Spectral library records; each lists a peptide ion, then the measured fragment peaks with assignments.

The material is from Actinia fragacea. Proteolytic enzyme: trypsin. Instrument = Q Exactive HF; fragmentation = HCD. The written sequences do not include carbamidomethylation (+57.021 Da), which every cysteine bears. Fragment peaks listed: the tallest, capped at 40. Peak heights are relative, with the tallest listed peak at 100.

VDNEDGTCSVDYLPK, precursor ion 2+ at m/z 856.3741
244.164=100.00 y2
1254.561=38.22 y11
981.463=24.49 y8
244.092=23.91 internal NE
1139.532=23.33 y10
357.247=22.66 y3
147.112=21.65 y1
136.075=20.68 imm. Y
635.334=18.43 y5
129.102=17.43 y1-H2O
520.309=17.20 y4
359.117=16.74 internal DNE
215.101=16.48 b2
821.432=15.62 y7
707.292=15.58
329.143=15.57 b3
226.154=13.81 y2-H2O
187.107=12.09 a2
210.799=12.09
226.081=10.35 internal NE-H2O
1082.508=10.15 y9
1383.595=10.02 y12
216.097=9.19 internal NE-CO
187.143=8.47
734.399=7.98 y6
573.211=7.86 b5
842.416=7.79
230.076=7.53 internal DN
388.096=7.49
846.900=7.30
101.071=6.93
1129.554=6.63
147.075=6.59
841.438=6.40
240.132=6.34
133.042=6.15 imm. C(cam)
458.186=6.14 b4
1623.648=6.10
828.364=6.02
183.148=5.97
P(correct): 99%

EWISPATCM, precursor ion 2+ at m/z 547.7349
120.080=100.00
133.042=55.57 imm. C(cam)
310.087=49.17 y2
136.075=37.13
104.053=34.84 imm. M
150.058=33.11 y1
179.047=32.35
201.122=30.71
316.128=29.86 b2
166.086=26.71
197.127=25.54
173.055=25.49
133.085=25.29
102.055=23.33 a1
262.085=21.98
252.133=21.59 internal PAT-H2O
270.143=21.57 internal PAT
298.117=20.25 b2-H2O
159.091=19.81 imm. W
132.102=17.88
270.122=17.65
244.091=17.18
110.071=16.75
129.102=16.47
303.781=16.20
357.174=15.81 internal SPAT
680.382=15.70
130.064=15.42
147.112=15.09
292.076=14.92 y2-H2O
229.154=14.87
579.224=14.49 y5
293.060=14.28
157.060=14.22
288.132=14.03 a2
187.107=13.42
339.164=12.82
498.231=12.70 b4-H2O
169.096=12.49
277.117=11.85
P(correct): 99%

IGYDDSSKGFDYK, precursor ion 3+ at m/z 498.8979
136.076=100.00 imm. Y
129.103=63.43 y1-H2O
310.176=53.96 y2
193.098=44.51 internal GY-CO
147.113=37.92 y1
120.081=25.59 imm. F
186.124=25.22 internal KG
728.368=20.56
130.087=19.26 y1-NH3
336.177=17.92
671.347=15.87
1072.421=15.50
691.299=15.00 y12 2+
143.118=14.72 a2
171.113=14.61 b2
1161.504=13.53 y10
629.292=12.93 y5
221.092=12.89 internal GY
173.129=12.20
274.188=11.96
235.144=11.40
159.092=11.07
110.072=10.82
175.119=9.50
931.451=9.32 y8
183.150=9.30
101.072=9.15
231.062=8.93 internal DD
159.077=8.80
574.292=8.62
102.056=8.52
581.256=8.34 y10 2+
1046.479=8.24 y9
279.098=8.00 internal YD
201.124=7.93
852.337=7.71
141.102=7.51
157.097=7.50
127.087=7.20
733.409=7.14
P(correct): 99%

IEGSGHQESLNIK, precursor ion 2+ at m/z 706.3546
585.295=100.00 y11 2+
147.112=73.17 y1
1152.522=56.00 b11
1169.584=55.16 y11
215.138=51.22 a2
649.817=46.79 y12 2+
243.133=44.75 b2
640.809=41.89 y12-H2O 2+
129.102=40.92 y1-H2O
110.071=35.51 imm. H
260.196=33.58 y2
130.086=30.70 y1-NH3
831.451=28.96 y7
703.397=27.04 y6
374.239=26.20 y3
574.353=24.13 y5
697.852=22.34 parent-NH3 2+
709.322=22.16 b7
581.262=21.66 b6
484.759=21.08 y8 2+
1025.532=19.90 y9
1038.479=19.43 b10
783.343=18.49
854.379=18.36
195.087=17.86 internal GH
300.153=17.64 b3
133.042=16.77
688.340=16.51
553.266=16.22 a6
576.768=15.34 b11 2+
814.425=14.93 y7-NH3
556.783=14.74 y10 2+
513.269=14.69 y9 2+
838.364=14.09 b8
1023.477=13.95
968.505=13.59 y8
217.081=13.56 internal ES
910.389=13.50
102.055=12.14 imm. E
697.350=12.14 parent-H2O 2+
P(correct): 90%